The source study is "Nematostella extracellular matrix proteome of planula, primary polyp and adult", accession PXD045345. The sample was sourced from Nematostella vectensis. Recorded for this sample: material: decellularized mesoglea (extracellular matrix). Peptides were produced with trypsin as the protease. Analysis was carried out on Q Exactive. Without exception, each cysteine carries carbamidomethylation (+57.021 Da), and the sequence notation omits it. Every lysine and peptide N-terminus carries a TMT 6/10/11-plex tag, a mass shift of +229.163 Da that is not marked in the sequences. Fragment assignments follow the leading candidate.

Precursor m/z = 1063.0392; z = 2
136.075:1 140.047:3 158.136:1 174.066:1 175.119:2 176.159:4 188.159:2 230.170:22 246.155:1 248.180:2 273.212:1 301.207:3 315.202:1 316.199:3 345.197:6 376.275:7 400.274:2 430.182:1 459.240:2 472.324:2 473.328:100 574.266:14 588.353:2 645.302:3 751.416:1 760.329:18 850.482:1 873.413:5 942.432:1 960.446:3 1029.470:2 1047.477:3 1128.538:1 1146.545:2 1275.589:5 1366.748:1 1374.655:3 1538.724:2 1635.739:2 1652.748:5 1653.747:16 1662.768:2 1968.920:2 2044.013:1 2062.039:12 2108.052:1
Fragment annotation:
y1	376.275
y2	473.328
y3	588.353
y4	751.416
y5	850.482
b1	345.197
b2	459.240
b3	574.266
b4	645.302
b5	760.329
b6	873.413
b7	960.446
b8	1047.477
b9	1146.545
b10	1275.589
b11	1374.655
b13	1652.748
b7-H2O	942.432
b8-H2O	1029.470
b9-H2O	1128.538
Y immonium	136.075
whole tag	230.170
Hits: {"DNDADLSSVEVYDPK": "99%"}
Calculated mass: 2124.0628 Da; Precursor mass error: +0.5 ppm; Share of listed intensity explained: 76%; Species: Nematostella vectensis